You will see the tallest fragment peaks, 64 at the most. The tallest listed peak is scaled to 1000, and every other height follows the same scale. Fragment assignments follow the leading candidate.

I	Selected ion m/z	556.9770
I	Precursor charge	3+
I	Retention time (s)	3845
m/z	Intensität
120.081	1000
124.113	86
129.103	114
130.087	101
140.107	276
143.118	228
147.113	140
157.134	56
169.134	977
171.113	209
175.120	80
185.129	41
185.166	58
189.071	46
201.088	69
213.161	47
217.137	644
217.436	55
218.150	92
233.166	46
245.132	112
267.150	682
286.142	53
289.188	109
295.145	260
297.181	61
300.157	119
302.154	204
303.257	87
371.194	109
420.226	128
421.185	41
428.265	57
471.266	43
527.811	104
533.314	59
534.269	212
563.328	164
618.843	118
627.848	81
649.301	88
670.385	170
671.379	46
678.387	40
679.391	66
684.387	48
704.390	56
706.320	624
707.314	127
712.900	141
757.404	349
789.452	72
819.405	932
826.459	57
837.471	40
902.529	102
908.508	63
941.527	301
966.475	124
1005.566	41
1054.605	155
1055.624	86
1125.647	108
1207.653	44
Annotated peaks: 147.113: y1 | 218.150: y2 | 289.188: y3 | 420.226: y4 | 533.314: y5 | 757.404: y7 | 941.527: y8 | 471.266: y8++ | 1054.605: y9 | 527.811: y9++ | 1125.647: y10 | 563.328: y10++ | 627.848: y11++ | 684.387: y12++ | 712.900: y13++ | 245.132: b2 | 302.154: b3 | 129.103: y1-H2O | 130.087: y1-NH3 | 618.843: y11-H2O++ | 704.390: y13-NH3++ | 217.137: a2 | 300.157: GLE internal | 371.194: GLEA internal
First choice: LMGLEALK[Propionyl]SHIMAAK
Assignment confidence: high
Next best: nothing close
Mods: propionylation on K8 | Chemical formula: C74H129N19O20S2 | Theoretical neutral mass: 1667.9103 Da | Error: -0.7 ppm | Share of listed intensity explained: 33% | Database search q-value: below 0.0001 | From protein: T-complex protein 1 subunit epsilon (CCT5, P48643) | Organism: Homo sapiens | Precursor neutral mass: 1667.909 Da | Order not fixed by the main ion series: L1-M2, S9-H10

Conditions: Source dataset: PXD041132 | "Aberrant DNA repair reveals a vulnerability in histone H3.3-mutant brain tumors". Species: Homo sapiens. The proteins had been digested by trypsin. The instrument was Q Exactive HF, and the fragmentation method was HCD.